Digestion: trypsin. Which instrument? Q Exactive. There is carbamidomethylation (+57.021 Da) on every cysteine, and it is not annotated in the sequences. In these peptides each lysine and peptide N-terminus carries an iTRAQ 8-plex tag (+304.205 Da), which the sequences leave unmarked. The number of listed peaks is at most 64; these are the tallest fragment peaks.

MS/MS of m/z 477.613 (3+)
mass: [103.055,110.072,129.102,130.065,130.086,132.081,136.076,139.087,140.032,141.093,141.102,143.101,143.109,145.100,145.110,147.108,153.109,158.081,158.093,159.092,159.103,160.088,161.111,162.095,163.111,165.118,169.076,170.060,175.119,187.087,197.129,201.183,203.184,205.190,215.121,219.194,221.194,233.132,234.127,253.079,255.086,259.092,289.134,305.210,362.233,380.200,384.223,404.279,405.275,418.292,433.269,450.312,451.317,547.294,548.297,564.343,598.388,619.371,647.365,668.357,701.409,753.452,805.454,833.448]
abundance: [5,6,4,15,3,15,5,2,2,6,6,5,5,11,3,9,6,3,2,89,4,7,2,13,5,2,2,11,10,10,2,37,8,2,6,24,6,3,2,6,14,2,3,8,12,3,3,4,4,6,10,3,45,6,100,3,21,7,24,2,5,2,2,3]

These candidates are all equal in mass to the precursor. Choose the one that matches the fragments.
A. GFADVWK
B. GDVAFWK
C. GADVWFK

Result: C, GADVWFK. Count of matched b and y ions: 2 for A, 3 for B and 7 for C.

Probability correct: 99%
Peaks accounted for: [(159.09, "imm. W"), (305.21, "cleaved tag"), (362.23, "b1"), (384.22, "y3-NH3++"), (405.28, "a2"), (433.27, "b2"), (451.32, "y1"), (548.30, "b3"), (598.39, "y2"), (619.37, "a4"), (647.37, "b4"), (805.45, "a5"), (833.45, "b5")]